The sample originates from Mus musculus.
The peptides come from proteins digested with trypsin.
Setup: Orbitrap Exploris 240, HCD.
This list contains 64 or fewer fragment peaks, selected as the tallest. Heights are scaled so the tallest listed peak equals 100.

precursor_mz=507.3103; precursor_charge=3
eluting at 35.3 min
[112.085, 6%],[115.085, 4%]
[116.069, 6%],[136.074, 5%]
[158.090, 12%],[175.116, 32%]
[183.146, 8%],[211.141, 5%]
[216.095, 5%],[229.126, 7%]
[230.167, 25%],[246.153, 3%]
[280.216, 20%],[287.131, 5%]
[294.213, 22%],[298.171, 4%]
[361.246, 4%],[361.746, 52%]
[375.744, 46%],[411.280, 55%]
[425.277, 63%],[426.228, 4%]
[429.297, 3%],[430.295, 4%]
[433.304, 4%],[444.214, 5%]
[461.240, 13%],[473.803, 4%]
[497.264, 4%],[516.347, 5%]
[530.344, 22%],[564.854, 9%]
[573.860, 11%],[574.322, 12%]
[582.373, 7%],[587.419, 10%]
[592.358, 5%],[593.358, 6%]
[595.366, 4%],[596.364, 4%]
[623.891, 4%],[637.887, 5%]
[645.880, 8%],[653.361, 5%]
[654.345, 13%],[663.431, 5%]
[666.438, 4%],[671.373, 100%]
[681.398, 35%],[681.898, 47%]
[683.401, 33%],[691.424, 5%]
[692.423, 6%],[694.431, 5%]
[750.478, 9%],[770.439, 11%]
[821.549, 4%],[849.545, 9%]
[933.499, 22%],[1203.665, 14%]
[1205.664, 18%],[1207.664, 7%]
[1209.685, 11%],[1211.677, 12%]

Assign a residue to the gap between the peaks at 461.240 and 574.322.
Observed 113.082, residue mass 113.084, matched to leucine or isoleucine (L/I).

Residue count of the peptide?
Its length is 9 residues.

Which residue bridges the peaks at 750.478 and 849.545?
For a gap of 99.067, the match is valine (V), with residue mass 99.068.

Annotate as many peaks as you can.
175.116 y1; 246.153 y2; 461.240 y4; 574.322 y5; 671.373 y6; 770.439 y7; 933.499 y8; 587.419 b1; 294.213 b1^2; 750.478 b2; 375.744 b2^2; 849.545 b3; 425.277 b3^2; 473.803 b4^2; 530.344 b5^2; 573.860 b6^2; 637.887 b7^2; 158.090 y1-17; 229.126 y2-17; 444.214 y4-17; 653.361 y6-18; 654.345 y6-17; 564.854 b6-18^2; 821.549 a3; 183.146 PL-28 internal; 211.141 PL internal; 216.095 SQ internal; 287.131 SQA internal; 298.171 PLS internal; 426.228 PLSQ internal; 497.264 PLSQA internal; 112.085 R-17 immonium; 136.074 Y immonium; 230.167 cleaved tag

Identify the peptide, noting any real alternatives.
(tmt)-K(tmt)YVPLSQAR 99%

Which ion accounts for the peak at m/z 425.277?
Peak m/z 425.277 -> b3^2: the first 3 residues (KYV), charge 2+.